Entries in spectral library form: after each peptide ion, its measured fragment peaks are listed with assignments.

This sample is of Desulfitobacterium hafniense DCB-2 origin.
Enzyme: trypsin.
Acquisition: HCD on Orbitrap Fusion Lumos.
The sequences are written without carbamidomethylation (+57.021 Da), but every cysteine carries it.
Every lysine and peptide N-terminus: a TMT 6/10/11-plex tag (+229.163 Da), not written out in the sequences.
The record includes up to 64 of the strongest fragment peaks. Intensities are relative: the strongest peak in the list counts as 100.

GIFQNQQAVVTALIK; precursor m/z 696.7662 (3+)
101.072 12 [Imm-Q]
120.082 18 [Imm-F]
159.093 23
178.252 100
183.115 13
226.084 13
230.172 45 [tag ion]
240.101 11
243.111 24 [int(QN)]
245.131 14
254.152 9
257.127 11 [int(QQ)]
282.184 8
287.194 9 [b1]
328.168 25
336.133 8
337.118 16
354.144 10
356.164 31
371.172 9 [int(QNQ)]
372.284 15 [a2]
374.175 9
376.280 80 [y1]
386.717 8
395.230 12
400.280 50 [b2]
403.744 14
425.186 16
443.198 7
450.749 11
459.262 20
467.771 7
489.365 93 [y2]
514.778 14
523.291 28
541.396 8
547.350 89 [b3]
550.296 10
550.799 15
558.809 55
564.377 9
602.451 52 [y3]
628.319 8
646.333 38
673.487 35 [y4]
675.410 74 [b4]
747.382 39
774.536 46 [y5]
789.453 38 [b5]
806.482 7
873.604 32 [y6]
889.515 7 [a6]
917.513 39 [b6]
933.460 12
972.672 9 [y7]
1017.577 7 [a7]
1020.495 8
1043.713 7 [y8]
1045.572 26 [b7]
1099.580 8 [b8-NH3]
1100.587 8 [b8-NH3 iso1]
1116.610 27 [b8]
1215.673 8 [b9]
1216.683 16
Estimated probability: 99%

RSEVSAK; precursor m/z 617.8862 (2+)
100.113 6
100.460 4
100.476 4
103.502 4
108.337 4
111.138 4
114.092 5
114.129 9
116.072 5
119.512 5
133.256 4
137.987 4
142.087 4
147.901 5
150.492 4
158.400 4
163.040 4
172.718 5
175.120 5
176.161 8
178.249 34
178.256 23
185.760 6
188.161 8
230.172 75 [tag ion]
240.586 5
302.422 5
344.252 29
376.280 17 [y1]
386.275 33 [b1]
400.612 6
489.277 6
502.315 6
508.805 7
530.307 10
534.349 16 [y3]
543.788 8
544.788 14
553.792 17
557.330 8
585.325 10 [b3-NH3]
585.792 9
600.366 7
602.352 9 [b3]
608.881 15 [precursor-H2O²⁺]
609.372 100 [precursor-NH3²⁺]
633.419 15 [y4]
684.392 9 [b4-NH3]
762.461 11 [y5]
831.489 16 [y6-H2O]
849.493 26 [y6]
860.474 11
877.502 31
933.236 6
948.450 6
992.985 7
1005.594 7
1042.587 10
1058.624 7
1059.608 36
1062.617 24
1076.633 84
1077.633 86
1079.644 61
Estimated probability: 95%

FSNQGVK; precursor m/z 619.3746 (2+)
110.072 6
120.082 3 [Imm-F]
173.151 6
175.120 4
175.158 3
176.161 6
178.253 13
186.155 6
188.161 11
188.168 2
229.169 2
230.172 100 [tag ion]
230.179 7
248.183 14
301.247 2
317.205 3
331.221 2
349.247 12 [a1]
365.242 2
376.279 33 [y1]
377.242 18 [b1]
387.166 3 [int(SNQG)]
393.238 2
416.275 2
436.280 4 [a2]
464.275 11 [b2]
475.348 6 [y2]
481.301 2
499.350 2
532.371 20 [y3]
550.326 3 [a3]
578.319 13 [b3]
587.381 3
595.346 7
610.367 2 [precursor-H2O²⁺]
610.862 7 [precursor-NH3²⁺]
627.409 3
642.417 2 [y4-H2O]
643.404 5 [y4-NH3]
660.430 6 [y4]
678.383 7 [a4]
703.380 2
706.379 10 [b4]
763.400 16 [b5]
774.474 6 [y5]
785.443 2
786.498 2
834.475 11 [a6]
844.476 2 [y6-NH3]
861.506 19 [y6]
862.469 8 [b6]
880.482 5
1008.576 11
1050.592 2
1061.604 2
1062.590 7
1063.588 8
1065.600 4
1066.596 5
1079.615 30
1080.613 38
1082.542 2
1082.622 17
1083.621 23
Estimated probability: 99%

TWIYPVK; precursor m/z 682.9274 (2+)
136.077 4 [Imm-Y]
159.093 11 [Imm-W]
169.135 2
173.151 7
175.158 4
176.161 6
178.249 4
178.256 2
186.154 4
188.161 6
218.152 2
230.172 70 [tag ion]
230.179 4
233.131 2 [int(YP-CO)]
259.199 3
261.126 2 [int(YP)]
272.178 6 [int(WI-CO)]
287.194 10
288.137 4
300.173 3 [int(WI)]
303.226 20 [a1]
313.210 5
317.205 2
331.221 44 [b1]
343.257 2
376.279 46 [y1]
414.275 4
416.275 3
417.285 3
418.282 3
429.286 2
445.280 3
473.275 5
475.349 9 [y2]
485.333 3
489.307 20 [a2]
499.292 8 [b2-H2O]
501.329 2
517.302 64 [b2]
554.392 2 [y3-H2O]
558.350 7
572.402 100 [y3]
578.340 3
581.347 2
586.361 2
602.392 19 [a3]
612.376 2 [b3-H2O]
629.402 3
630.387 51 [b3]
673.923 2 [precursor-H2O²⁺]
717.454 2 [y4-H2O]
735.467 50 [y4]
765.456 9 [a4]
793.451 36 [b4]
848.552 12 [y5]
890.505 2 [b5]
961.581 2 [a6]
989.573 4 [b6]
1034.632 11 [y6]
1135.680 5
1206.722 11
1207.720 12
1209.727 8
1210.727 8
Estimated probability: 99%